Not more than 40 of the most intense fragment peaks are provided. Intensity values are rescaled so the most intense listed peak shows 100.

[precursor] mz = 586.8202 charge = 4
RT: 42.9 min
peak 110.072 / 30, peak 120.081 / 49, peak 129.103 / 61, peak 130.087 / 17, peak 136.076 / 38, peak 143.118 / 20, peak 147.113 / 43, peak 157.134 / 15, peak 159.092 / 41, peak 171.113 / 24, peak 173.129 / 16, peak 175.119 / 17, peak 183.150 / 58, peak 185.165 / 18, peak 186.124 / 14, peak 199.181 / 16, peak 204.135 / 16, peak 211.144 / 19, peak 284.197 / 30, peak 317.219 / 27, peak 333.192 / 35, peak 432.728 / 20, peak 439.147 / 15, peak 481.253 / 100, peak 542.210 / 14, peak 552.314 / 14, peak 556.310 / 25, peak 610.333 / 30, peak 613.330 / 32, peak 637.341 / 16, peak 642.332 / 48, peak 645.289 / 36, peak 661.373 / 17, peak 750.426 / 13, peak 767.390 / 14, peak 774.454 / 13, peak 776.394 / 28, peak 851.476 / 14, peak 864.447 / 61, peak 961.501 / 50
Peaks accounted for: 147.11 y(1) +K, 333.19 y(2) +W, 661.37 y(6), 774.45 y(7) +I, 642.33 y(12)^2, 186.12 b(2) +GK, 637.34 b(7), 750.43 b(8) +I, 851.48 b(9) +T, 129.10 y(1)-H2O, 130.09 y(1)-NH3, 610.33 y(12)-CH4SO^2, 110.07 immonium H, 159.09 immonium W
Top candidate: GKGHGLSITPLPAGHM[Oxidation]IGGTIWK (confidence 0.90)
Formula: C106H170N30O28S
Calculated mass: 2343.2522 Da
Error: -0.2 ppm
Share of listed intensity explained: 34%
Cleavages seen: 9 of 22
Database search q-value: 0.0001

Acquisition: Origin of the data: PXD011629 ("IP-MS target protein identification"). Monoclonal antibodies were used to immunoprecipitate their target proteins from cell culture extracts, maize or zebrafish tissue lysates. The specific bands, identified by comparison with a negative antibody control on SDS-PAGE and Western blot, were excised and analysed by LC-MS/MS to identify the antigen. The proteins had been digested by trypsin. Fragmentation method: HCD.